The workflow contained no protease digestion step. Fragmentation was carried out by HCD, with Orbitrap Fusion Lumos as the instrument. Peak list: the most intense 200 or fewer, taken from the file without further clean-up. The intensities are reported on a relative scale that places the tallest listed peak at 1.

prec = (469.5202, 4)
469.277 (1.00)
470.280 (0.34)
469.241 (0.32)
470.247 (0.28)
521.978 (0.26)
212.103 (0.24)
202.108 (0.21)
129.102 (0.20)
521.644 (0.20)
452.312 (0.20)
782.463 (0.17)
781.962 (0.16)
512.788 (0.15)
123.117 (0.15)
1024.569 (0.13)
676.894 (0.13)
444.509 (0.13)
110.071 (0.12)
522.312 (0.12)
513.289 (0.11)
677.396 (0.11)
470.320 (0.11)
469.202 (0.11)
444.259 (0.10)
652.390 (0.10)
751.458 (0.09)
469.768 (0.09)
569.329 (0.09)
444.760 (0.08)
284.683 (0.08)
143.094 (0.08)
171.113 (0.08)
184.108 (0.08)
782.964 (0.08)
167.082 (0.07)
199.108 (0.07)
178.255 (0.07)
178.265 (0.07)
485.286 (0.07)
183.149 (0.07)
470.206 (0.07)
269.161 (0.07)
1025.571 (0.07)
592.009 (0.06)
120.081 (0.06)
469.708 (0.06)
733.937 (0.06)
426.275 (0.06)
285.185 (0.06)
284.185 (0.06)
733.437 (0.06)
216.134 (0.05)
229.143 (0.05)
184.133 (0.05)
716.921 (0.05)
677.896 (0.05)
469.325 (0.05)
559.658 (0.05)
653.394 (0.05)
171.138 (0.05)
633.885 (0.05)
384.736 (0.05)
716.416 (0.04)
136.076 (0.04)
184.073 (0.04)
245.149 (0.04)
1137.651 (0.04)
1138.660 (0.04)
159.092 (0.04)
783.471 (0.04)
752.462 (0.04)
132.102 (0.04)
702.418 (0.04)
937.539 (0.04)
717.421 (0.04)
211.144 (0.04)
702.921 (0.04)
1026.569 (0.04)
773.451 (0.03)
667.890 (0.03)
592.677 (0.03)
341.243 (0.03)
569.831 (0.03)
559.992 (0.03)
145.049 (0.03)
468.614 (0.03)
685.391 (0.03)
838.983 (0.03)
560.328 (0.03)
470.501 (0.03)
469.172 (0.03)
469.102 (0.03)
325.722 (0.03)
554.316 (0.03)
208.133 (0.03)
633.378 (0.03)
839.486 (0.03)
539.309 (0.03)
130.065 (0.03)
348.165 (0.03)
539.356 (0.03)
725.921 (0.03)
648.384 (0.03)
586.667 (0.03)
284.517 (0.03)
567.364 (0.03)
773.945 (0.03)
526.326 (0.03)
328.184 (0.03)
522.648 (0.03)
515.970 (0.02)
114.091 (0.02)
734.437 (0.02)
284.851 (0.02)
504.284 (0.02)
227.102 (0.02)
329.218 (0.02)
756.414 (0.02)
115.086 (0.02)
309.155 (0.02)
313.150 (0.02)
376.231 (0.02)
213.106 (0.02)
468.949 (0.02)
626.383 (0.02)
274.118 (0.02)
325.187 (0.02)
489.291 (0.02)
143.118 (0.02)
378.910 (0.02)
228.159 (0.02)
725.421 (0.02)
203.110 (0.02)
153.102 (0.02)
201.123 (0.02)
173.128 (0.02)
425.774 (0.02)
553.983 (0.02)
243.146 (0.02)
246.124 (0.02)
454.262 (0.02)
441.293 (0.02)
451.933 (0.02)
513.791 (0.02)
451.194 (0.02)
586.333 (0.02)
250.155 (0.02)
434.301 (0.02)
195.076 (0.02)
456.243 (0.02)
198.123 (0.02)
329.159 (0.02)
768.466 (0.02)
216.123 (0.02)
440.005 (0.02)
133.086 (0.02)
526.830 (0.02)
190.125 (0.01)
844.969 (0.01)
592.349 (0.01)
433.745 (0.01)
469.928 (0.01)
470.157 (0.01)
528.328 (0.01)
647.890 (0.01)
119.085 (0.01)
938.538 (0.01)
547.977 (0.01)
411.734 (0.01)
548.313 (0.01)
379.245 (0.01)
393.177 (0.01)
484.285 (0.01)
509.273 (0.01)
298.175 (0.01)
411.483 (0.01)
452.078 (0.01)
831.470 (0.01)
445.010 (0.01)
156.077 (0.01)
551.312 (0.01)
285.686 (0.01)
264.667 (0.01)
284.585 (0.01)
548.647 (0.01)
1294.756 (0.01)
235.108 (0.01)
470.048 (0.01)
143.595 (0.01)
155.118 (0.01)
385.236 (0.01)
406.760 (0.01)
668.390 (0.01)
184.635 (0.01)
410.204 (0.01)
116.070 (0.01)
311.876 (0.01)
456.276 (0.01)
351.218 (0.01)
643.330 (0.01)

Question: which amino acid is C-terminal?
Leucine or isoleucine (L/I)

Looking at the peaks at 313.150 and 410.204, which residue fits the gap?
The spacing comes out at 97.054. That corresponds to proline (P), residue mass 97.053.

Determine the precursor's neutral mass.
The expression (m/z − 1.00728) × 4 evaluates to 1874.052 Da.

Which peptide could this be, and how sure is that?
TPNPLSKISWVNRLHL
How sure: 99%
Other candidates: none found

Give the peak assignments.
132.102 y1; 269.161 y2; 652.390 y5; 751.458 y6; 376.231 y6^2+; 937.539 y7; 1024.569 y8; 512.788 y8^2+; 1137.651 y9; 569.329 y9^2+; 633.378 y10^2+; 676.894 y11^2+; 733.437 y12^2+; 489.291 y12^3+; 781.962 y13^2+; 521.644 y13^3+; 838.983 y14^2+; 559.658 y14^3+; 592.009 y15^3+; 444.259 y15^4+; 199.108 b2; 313.150 b3; 410.204 b4; 114.091 y1-H2O; 667.890 y11-H2O^2+; 773.451 y13-NH3^2+; 393.177 b4-NH3; 171.113 a2; 298.175 int PLS; 309.155 int PNP; 325.187 int NPL; 329.218 int LSK; 509.273 int PNPLS; 539.356 int PLSKI; 626.383 int PLSKIS; 110.071 imm(H); 159.092 imm(W); 444.509 y15^4+ M+1; 444.760 y15^4+ M+2; 445.010 y15^4+ M+3; 513.289 y8^2+ M+1; 513.791 y8^2+ M+2; 521.978 y13^3+ M+1; 522.312 y13^3+ M+2; 522.648 y13^3+ M+3; 559.992 y14^3+ M+1; 560.328 y14^3+ M+2; 569.831 y9^2+ M+1; 653.394 y5 M+1; 668.390 y11-H2O^2+ M+1; 677.396 y11^2+ M+1; 677.896 y11^2+ M+2; 733.937 y12^2+ M+1; 734.437 y12^2+ M+2; 752.462 y6 M+1; 773.945 y13-NH3^2+ M+1; 782.463 y13^2+ M+1; 782.964 y13^2+ M+2; 783.471 y13^2+ M+3; 839.486 y14^2+ M+1; 938.538 y7 M+1; 1025.571 y8 M+1; 1026.569 y8 M+2; 1138.660 y9 M+1